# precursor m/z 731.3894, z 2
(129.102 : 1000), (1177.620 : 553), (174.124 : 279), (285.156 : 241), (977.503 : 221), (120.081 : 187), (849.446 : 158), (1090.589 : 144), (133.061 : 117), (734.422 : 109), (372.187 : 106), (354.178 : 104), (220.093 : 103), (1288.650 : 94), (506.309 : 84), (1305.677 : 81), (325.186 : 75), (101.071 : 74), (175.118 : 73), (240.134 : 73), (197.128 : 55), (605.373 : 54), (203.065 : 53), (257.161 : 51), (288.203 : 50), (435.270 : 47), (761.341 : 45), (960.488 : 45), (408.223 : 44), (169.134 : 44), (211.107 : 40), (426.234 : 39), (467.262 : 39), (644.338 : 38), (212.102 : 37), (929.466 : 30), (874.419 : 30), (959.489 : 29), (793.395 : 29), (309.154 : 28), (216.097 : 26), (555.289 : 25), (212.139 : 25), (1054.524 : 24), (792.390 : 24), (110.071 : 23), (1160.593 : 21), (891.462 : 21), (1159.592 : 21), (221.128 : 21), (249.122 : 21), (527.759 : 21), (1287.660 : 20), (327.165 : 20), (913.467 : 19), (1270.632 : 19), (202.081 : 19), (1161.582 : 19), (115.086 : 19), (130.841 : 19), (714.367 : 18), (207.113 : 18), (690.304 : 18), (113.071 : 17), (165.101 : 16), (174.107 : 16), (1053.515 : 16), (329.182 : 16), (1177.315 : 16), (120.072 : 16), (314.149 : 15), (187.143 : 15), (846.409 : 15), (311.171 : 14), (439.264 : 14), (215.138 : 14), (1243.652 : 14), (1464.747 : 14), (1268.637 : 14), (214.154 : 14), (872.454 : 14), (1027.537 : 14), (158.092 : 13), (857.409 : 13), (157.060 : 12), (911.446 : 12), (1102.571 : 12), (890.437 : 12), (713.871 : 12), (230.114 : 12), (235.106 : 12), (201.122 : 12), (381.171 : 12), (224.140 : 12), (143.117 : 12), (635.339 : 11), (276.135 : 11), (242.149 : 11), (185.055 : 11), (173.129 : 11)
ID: [+57.0215]-VQSLQDEVAFLR
Match confidence: probable
Calculated mass: 1460.7623 Da
Share of listed intensity explained: 65%
Measured neutral mass: 1460.764 Da
Annotation:
175.118: y1
288.203: y2
435.270: y3
506.309: y4
605.373: y5
734.422: y6
849.446: y7
977.503: y8
1090.589: y9
1177.620: y10
1305.677: y11
285.156: b2
372.187: b3
1287.660: b11
158.092: y1-NH3
959.489: y8-H2O
1160.593: y10-NH3
1288.650: y11-NH3
644.338: y11-H2O(2+)
354.178: b3-H2O
467.262: b4-H2O
1270.632: b11-NH3
129.102: a1
257.161: a2
173.129: int(SL-CO)
201.122: int(SL)
214.154: int(LQ-CO)
216.097: int(QS)
242.149: int(LQ)
311.171: int(QSL-H2O)
329.182: int(QSL)
101.071: immonium Q
120.081: immonium F

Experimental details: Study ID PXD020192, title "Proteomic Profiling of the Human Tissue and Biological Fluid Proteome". The sample under study is from Homo sapiens. Proteins were digested with trypsin. MS instrument: Q Exactive HF | fragmentation: HCD.